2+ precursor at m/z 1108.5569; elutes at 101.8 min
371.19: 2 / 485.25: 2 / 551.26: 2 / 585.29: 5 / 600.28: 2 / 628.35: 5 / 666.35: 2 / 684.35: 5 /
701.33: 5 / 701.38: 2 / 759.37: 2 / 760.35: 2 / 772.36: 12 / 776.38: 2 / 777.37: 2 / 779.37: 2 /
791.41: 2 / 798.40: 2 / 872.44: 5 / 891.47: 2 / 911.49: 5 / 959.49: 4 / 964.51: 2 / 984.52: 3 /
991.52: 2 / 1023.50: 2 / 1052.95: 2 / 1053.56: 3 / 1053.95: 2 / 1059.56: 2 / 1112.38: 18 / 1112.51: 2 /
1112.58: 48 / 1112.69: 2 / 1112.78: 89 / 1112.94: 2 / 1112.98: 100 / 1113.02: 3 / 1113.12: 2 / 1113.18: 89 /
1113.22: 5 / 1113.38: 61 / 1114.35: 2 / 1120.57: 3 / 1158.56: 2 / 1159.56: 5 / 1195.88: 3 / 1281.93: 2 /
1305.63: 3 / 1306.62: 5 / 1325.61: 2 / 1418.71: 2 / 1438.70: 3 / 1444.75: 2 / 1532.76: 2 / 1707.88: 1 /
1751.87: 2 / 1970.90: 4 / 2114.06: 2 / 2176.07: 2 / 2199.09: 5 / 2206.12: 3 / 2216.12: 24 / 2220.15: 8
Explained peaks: {"2216.12": "precursor", "772.36": "y6", "585.29": "b5", "684.35": "b6", "911.49": "b8", "701.33": "y5", "984.52": "y8", "1305.63": "y10", "1532.76": "y12", "600.28": "y4", "1444.75": "b12", "371.19": "b3", "666.35": "b6-H2O", "798.40": "b7", "485.25": "y3", "1158.56": "y9", "1418.71": "y11"}
Assignment: LEQVDVNLFC[+71.0371]LVATDFYR (prob. 90%)
Calculated monoisotopic mass: 2215.0983 Da | Precursor error: +0.4 ppm | Explained intensity: 13% | Cleavages seen: 11 of 17 | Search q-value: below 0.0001 | Protein match: Huntingtin (HTT, P42858) | Location: 3083-3100 | Precursor neutral mass: 2215.099 Da | Order not shown by the fragments: L1-Q3, V4-D5, L11-V12, F16-R18

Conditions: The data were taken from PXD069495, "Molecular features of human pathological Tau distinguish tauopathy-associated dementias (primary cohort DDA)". The sample was sourced from Homo sapiens. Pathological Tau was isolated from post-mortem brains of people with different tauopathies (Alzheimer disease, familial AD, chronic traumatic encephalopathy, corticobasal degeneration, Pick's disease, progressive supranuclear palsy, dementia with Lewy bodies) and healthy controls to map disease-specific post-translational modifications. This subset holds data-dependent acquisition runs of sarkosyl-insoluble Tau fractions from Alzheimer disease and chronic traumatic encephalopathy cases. The sample: material: cerebral cortex; clinical group: chronic traumatic encephalopathy; extract: sarkosyl-insoluble fraction. The proteins were cleaved with trypsin. For these measurements the instrument was timsTOF Pro.